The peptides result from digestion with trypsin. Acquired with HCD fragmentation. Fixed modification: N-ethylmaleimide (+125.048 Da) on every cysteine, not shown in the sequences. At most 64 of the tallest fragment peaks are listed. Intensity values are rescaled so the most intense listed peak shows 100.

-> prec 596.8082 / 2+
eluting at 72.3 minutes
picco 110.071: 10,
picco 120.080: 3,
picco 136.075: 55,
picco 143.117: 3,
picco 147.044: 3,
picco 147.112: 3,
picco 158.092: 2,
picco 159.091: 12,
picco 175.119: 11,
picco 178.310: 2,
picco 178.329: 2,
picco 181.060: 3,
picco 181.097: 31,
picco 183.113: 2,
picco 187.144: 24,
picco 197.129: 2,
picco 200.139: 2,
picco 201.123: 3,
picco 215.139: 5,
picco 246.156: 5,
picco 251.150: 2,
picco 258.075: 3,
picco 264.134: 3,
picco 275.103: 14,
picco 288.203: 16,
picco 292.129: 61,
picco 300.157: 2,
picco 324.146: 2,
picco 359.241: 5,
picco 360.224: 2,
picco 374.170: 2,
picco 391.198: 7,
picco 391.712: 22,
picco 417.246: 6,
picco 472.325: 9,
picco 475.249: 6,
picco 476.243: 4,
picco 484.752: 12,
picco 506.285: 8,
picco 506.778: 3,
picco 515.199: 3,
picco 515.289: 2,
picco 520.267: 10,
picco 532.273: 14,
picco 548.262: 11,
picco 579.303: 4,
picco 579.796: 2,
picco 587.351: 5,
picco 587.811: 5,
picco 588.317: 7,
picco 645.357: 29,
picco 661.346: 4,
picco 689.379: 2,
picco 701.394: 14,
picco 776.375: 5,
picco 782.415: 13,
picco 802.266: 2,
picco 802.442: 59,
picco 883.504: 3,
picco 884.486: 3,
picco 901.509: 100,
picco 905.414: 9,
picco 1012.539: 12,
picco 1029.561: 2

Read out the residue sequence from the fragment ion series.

The precursor is at m/z 596.8082, its charge is 2+, and its neutral mass is 1191.602 Da.

Starting from water plus a proton (19.018), the y series reads from the C-terminus:
y1 175.119: +156.101 = R
y2 288.203: +113.084 = L/I
y3 417.246: +129.043 = E
y4 532.273: +115.027 = D
y5 645.357: +113.084 = L/I
y6 782.415: +137.058 = H
Step from the last y ion to MH+: 410.19 = residues left unassigned

b ladder as read from the N-terminus, with a proton (1.007) as the base:
b? 548.262: +547.255 = residues left unassigned
b? 661.346: +113.084 = L/I
b? 776.375: +115.029 = D
b? 905.414: +129.039 = E
Gap from the last b ion to MH+ - H2O: 269.18 = perhaps L/I + R (order unknown)

Partial sequence: {410.19}HLDELR. Mass does not tell L from I, so L stands for either.

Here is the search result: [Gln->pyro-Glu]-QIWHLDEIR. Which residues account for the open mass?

[Gln->pyro-Glu]-QIW weighs 410.195, for the gap of 410.19.
The whole peptide comes to 1191.604 Da, against 1191.602 measured.

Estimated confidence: almost certain
Ions assigned: imm(H) = 110.071; y1-NH3 = 158.092; imm(W) = 159.091; y1 = 175.119; a2 = 197.129; y2 = 288.203; y6++ = 391.712; y3 = 417.246; y7++ = 484.752; a4 = 520.267; y4 = 532.273; b4 = 548.262; y5 = 645.357; b5 = 661.346; b6 = 776.375; y6 = 782.415; b7 = 905.414